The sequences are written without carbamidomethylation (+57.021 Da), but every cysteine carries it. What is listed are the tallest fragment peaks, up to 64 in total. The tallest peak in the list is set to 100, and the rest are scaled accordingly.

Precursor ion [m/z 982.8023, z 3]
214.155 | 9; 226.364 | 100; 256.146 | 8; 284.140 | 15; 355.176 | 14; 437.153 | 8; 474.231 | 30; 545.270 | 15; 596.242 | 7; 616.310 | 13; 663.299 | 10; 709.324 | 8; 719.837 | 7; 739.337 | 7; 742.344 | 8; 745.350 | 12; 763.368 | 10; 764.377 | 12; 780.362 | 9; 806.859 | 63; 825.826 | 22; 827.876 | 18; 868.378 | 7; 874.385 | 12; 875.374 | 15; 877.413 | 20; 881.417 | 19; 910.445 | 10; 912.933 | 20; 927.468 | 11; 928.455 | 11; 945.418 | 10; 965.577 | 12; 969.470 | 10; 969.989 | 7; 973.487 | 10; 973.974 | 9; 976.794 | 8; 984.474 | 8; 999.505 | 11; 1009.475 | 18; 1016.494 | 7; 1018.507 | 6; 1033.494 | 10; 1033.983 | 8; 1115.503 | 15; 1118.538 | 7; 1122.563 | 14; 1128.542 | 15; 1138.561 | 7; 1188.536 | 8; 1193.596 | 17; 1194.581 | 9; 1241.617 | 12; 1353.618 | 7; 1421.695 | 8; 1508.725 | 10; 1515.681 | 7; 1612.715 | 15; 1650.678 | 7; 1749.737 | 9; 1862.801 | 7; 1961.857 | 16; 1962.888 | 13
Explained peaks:
* 596.242 = y5
* 709.324 = y6 +L
* 780.362 = y7 +A
* 881.417 = y8 +T
* 1009.475 = y9 +Q
* 1122.563 = y10 +L
* 1193.596 = y11 +A
* 1421.695 = y13 +EV
* 1508.725 = y14 +S
* 1188.536 = b11
* 663.299 = b12++ +H
* 719.837 = b13++ +L
* 763.368 = b14++ +S
* 827.876 = b15++ +E
* 877.413 = b16++ +V
* 912.933 = b17++ +A
* 969.470 = b18++ +L
* 1033.494 = b19++ +Q
* 976.794 = precursor-H2O+++
Match: (-17.03)-QSSSEGIHLEHHLSEVALQTALSCSSR - 0.90
Modified residues: cyclisation to pyroglutamate on the N-terminus | Elemental formula: C122H196N38O45S | Calculated mass: 2945.3937 Da | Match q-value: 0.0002 | From protein: Protein furry homolog-like (FRYL, O94915) | Protein positions: 1797-1823 | Residues the ladder does not order: Q1-H11, S23-R27

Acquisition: Species sampled: Homo sapiens. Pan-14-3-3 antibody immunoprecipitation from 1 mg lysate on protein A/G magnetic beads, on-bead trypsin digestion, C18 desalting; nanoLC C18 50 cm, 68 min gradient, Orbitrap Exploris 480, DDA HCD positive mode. Sample conditions: strain: MCF7; material: cells; extract: pan-14-3-3 immunoprecipitation. The digesting enzyme was trypsin. How were the spectra acquired? On Orbitrap Exploris 480, using HCD.